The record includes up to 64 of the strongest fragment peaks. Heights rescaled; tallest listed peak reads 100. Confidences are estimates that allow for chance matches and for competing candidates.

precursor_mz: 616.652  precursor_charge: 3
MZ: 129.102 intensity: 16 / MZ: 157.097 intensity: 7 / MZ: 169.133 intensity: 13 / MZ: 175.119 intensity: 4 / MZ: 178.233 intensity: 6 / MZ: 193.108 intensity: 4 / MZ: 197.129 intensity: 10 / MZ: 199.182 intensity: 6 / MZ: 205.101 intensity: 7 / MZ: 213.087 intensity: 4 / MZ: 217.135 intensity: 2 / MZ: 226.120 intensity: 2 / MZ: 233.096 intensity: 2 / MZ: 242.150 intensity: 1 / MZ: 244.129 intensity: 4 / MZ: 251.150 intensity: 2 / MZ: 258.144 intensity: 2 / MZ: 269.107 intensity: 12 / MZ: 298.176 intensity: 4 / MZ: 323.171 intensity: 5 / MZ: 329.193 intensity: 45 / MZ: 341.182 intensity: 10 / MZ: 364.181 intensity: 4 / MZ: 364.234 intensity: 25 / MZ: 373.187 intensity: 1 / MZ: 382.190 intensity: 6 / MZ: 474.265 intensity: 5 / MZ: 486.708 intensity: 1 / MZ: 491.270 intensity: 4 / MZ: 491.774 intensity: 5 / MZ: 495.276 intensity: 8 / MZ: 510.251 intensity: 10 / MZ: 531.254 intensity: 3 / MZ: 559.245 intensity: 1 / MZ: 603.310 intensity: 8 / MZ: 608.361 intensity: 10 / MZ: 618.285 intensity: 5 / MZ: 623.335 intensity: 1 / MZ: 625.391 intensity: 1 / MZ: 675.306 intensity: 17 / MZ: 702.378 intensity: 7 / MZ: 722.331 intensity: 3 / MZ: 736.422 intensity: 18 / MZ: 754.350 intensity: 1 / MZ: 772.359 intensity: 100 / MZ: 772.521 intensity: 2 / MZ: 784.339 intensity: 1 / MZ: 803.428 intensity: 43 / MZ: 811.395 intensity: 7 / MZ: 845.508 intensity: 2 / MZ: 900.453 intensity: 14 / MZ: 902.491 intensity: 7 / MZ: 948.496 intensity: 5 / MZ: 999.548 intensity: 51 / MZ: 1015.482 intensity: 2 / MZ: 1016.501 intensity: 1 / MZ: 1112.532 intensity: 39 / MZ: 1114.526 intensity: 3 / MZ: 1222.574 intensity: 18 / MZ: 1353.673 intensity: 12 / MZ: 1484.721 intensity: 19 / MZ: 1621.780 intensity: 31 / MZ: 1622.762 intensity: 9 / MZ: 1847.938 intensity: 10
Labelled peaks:
- 772.36: y8
- 329.19: y3
- 1112.53: y11
- 1621.78: y15
- 364.23: b3
- 1484.72: y14
- 1222.57: y12-H2O
- 736.42: b6
- 675.31: y7
- 900.45: y9
- 1353.67: y13
- 269.11: internal HM
- 608.36: b5
- 510.25: internal HMLQ
- 1847.94: precursor
- 341.18: internal PDK
- 495.28: b4
- 811.40: y15++
- 382.19: internal LHM
- 199.18: a2
- 618.29: y6
- 948.50: b8
- 213.09: internal PD
- 175.12: y1
- 244.13: internal DK
- 531.25: y5
- 251.15: internal LH
- 1015.48: y10
- 226.12: internal QP
- 754.35: y8-H2O
- 242.15: internal LQ
Proposed sequence: LLHMLQPDKPGSSN(deam)GPR [99%]
Mods: deamidation on N14
Formula: C79H130N24O25S
Theoretical neutral mass: 1846.9360 Da
Share of listed intensity explained: 65%
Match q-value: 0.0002

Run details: The study's record names Spodoptera frugiperda and Trichoplusia ni. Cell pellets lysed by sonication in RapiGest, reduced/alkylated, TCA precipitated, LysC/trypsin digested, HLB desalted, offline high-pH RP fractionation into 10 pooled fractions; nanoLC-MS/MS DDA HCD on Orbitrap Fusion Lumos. Conditions of this sample: strain: High Five; material: cells; extract: tryptic peptides, high pH reversed-phase prefractionated; method: MaxQuant Andromeda peak list, HCD FTMS. Digestion of the proteins employed trypsin. Fragment peaks have been charge-reduced to 1+ wherever their charge could be determined.